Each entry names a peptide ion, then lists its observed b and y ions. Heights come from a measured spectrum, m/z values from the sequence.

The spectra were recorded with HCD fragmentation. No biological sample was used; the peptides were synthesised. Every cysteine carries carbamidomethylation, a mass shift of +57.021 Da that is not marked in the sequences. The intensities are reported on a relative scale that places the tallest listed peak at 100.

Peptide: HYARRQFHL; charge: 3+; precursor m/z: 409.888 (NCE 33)
132.102 | 18% = y1,
269.161 | 17% = y2,
301.130 | 25% = b2,
342.688 | 14% = b5++,
406.717 | 12% = b6++,
416.229 | 8% = y3,
464.267 | 23% = y7++,
480.252 | 32% = b7++,
528.268 | 8% = b4,
545.799 | 100% = y8++,
548.781 | 29% = b8++,
684.369 | 3% = b5,
700.389 | 2% = y5,
959.496 | 3% = b7

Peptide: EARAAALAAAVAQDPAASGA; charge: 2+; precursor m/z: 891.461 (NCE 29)
305.146 | 7% = y4,
448.751 | 19% = b10++,
473.235 | 59% = y6,
498.285 | 9% = b11++,
533.804 | 13% = b12++,
588.262 | 13% = y7,
655.347 | 16% = b14++,
683.383 | 14% = b7,
703.873 | 8% = b15++,
716.321 | 8% = y8,
739.392 | 9% = b16++,
754.421 | 16% = b8,
787.358 | 16% = y9,
825.458 | 23% = b9,
896.495 | 38% = b10,
995.563 | 67% = b11,
1066.600 | 29% = b12,
1194.659 | 40% = b13,
1309.686 | 100% = b14,
1477.776 | 11% = b16

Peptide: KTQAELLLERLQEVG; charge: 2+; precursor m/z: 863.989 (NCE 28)
175.108 | 4% = y2,
230.150 | 13% = b2,
304.150 | 3% = y3,
358.208 | 8% = b3,
429.246 | 11% = b4,
432.209 | 6% = y4,
545.293 | 2% = y5,
558.288 | 18% = b5,
591.846 | 5% = b10++,
648.388 | 5% = b11++,
671.372 | 23% = b6,
701.394 | 20% = y6,
712.417 | 39% = b12++,
749.417 | 2% = y13++,
776.938 | 97% = b13++,
784.456 | 24% = b7,
799.941 | 1% = y14++,
826.473 | 100% = b14++,
830.437 | 33% = y7,
897.540 | 14% = b8,
943.521 | 42% = y8,
1026.583 | 7% = b9,
1056.605 | 36% = y9,
1169.689 | 27% = y10,
1182.684 | 4% = b10,
1295.768 | 6% = b11,
1298.731 | 15% = y11,
1369.769 | 13% = y12,
1423.827 | 1% = b12,
1497.827 | 3% = y13

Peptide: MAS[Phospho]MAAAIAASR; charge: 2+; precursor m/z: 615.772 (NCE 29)
175.119 | 8% = y1,
203.085 | 13% = b2,
262.151 | 6% = y2,
333.188 | 10% = y3,
370.083 | 14% = b3,
404.225 | 35% = y4,
517.309 | 36% = y5,
588.346 | 56% = y6,
659.383 | 100% = y7,
730.421 | 70% = y8,
861.461 | 18% = y9,
1028.459 | 13% = y10,
1099.497 | 3% = y11

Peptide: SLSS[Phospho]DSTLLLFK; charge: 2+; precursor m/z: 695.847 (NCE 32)
147.113 | 87% = y1,
201.123 | 98% = b2,
288.155 | 41% = b3,
294.181 | 100% = y2,
407.265 | 75% = y3,
520.349 | 51% = y4,
633.433 | 23% = y5,
734.481 | 40% = y6,
821.513 | 85% = y7,
936.540 | 55% = y8,
1103.538 | 35% = y9,
1190.570 | 61% = y10

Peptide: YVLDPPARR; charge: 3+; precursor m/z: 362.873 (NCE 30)
175.119 | 7% = y1,
250.159 | 13% = y4++,
263.139 | 3% = b2,
298.685 | 100% = y5++,
402.257 | 1% = y3,
412.741 | 3% = y7++,
462.275 | 2% = y8++,
499.310 | 11% = y4,
596.363 | 3% = y5

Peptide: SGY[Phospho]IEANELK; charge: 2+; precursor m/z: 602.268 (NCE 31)
145.061 | 16% = b2,
147.113 | 14% = y1,
260.197 | 17% = y2,
388.090 | 100% = b3,
389.239 | 5% = y3,
501.174 | 15% = b4,
503.282 | 16% = y4,
558.752 | 10% = y9++,
574.320 | 44% = y5,
630.217 | 8% = b5,
701.254 | 4% = b6,
703.362 | 72% = y6,
815.297 | 2% = b7,
816.446 | 58% = y7,
944.340 | 5% = b8,
1059.476 | 23% = y8,
1116.497 | 4% = y9